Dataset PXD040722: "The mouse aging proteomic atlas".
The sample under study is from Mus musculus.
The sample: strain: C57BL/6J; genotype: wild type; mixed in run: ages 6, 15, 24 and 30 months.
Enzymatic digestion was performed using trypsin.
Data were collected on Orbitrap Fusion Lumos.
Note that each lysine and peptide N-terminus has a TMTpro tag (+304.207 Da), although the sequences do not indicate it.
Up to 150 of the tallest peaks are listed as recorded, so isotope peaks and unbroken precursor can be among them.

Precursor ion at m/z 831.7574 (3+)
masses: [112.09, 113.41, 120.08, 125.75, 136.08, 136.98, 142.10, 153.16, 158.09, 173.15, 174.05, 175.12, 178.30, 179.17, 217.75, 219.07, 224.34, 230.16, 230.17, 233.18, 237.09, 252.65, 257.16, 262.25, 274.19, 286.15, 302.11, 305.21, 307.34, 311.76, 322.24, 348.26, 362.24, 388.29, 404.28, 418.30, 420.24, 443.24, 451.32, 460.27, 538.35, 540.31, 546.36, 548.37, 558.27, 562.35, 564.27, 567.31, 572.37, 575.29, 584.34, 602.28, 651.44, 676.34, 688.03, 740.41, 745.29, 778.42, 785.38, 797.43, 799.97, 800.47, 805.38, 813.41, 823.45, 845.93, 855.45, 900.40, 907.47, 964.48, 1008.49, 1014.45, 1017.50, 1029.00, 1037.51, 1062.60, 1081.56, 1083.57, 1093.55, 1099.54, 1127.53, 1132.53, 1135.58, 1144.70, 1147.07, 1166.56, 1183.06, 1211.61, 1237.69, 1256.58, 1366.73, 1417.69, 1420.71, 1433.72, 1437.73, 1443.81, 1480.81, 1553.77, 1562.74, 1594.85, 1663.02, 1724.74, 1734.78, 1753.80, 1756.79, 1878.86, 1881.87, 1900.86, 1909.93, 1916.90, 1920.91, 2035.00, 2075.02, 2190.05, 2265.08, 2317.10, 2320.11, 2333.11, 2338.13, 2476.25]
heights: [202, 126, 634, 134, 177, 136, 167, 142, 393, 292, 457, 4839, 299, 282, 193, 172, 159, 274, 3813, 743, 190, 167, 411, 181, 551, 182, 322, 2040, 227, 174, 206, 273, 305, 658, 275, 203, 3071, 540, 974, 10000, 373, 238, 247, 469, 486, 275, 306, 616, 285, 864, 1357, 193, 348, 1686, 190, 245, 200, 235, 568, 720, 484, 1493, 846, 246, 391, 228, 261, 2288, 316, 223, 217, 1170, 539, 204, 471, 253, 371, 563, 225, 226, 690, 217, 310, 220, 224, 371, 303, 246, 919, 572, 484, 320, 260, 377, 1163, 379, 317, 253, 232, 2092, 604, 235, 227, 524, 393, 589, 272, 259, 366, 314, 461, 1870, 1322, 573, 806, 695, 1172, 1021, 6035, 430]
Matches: {"DFW[+31.9898]DNLEKETDWVR": "90%"}
Modified residues: dioxidation on W3
Chemical formula: C100[13C]14H167N23[15N]4O35
Mass error: +1.4 ppm
Cleavages seen: 13 of 13
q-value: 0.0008
Residues whose order the peaks leave open: none
Identified fragments:
460.27: y3
175.12: y1
420.24: b1
900.40: b4
305.21: cleaved tag
676.34: y5
1014.45: b5
1237.69: y7
575.29: y4
805.38: y6
797.43: y10(2+)
1127.53: b6
120.08: Imm-F
567.31: b2
1256.58: b7
785.38: b3
274.19: y2
443.24: y3-17
1017.50: b11(2+)
558.27: y4-17
1366.73: y8
1037.51: y13(2+)
257.16: y2-17
158.09: y1-17
1909.93: y12-17
302.11: int. DW
562.35: int. EK
740.41: y9(2+)
778.42: int. KETD
845.93: y11-18(2+)
1008.49: b11-18(2+)
1029.00: y13-17(2+)
112.09: Imm-R-17
286.15: int. WV